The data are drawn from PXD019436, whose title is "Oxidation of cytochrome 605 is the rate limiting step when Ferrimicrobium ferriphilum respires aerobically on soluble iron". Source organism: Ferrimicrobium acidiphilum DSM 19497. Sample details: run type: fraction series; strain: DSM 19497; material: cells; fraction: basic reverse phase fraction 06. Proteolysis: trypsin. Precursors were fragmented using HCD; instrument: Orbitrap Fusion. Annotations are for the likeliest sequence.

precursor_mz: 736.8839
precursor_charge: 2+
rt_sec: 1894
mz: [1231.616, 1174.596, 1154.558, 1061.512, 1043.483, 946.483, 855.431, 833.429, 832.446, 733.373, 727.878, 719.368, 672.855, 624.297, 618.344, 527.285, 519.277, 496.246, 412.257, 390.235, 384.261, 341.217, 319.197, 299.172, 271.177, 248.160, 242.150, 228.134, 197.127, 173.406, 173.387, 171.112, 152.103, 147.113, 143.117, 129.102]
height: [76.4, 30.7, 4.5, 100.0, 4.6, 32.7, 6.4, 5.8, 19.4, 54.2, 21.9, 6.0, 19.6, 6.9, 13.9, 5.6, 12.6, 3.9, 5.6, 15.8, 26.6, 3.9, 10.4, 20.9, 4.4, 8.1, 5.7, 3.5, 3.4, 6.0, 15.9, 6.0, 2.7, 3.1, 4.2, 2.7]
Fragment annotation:
mz,ion
147.11,y1+ +K
248.16,y2+ +T
319.20,y3+ +A
390.24,y4+ +A
519.28,y5+ +E
618.34,y6+ +V
733.37,y7+ +D
832.45,y8+ +V
946.48,y9+ +N
1061.51,y10+ +D
1174.60,y11+ +L
1231.62,y12+ +G
672.86,y13++ +I
242.15,b3+ +AGI
299.17,b4+ +G
412.26,b5+ +L
527.29,b6+ +D
855.43,b9+ +NVD
1154.56,b12+ +VEA
129.10,y1-H2O+
624.30,b7-NH3+
271.18,a4+
384.26,a5+
727.88,precursor-H2O++
143.12,int. GI-CO
171.11,int. GI
228.13,int. GIG
341.22,int. GIGL
Shortlist: {"AGIGLDNVDVEAATK": "99%"}
PTMs: none | Mass error: +1.0 ppm | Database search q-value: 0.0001 | From protein: D-3-phosphoglycerate dehydrogenase (serA, A0A0D8FW32) | Location: 71-85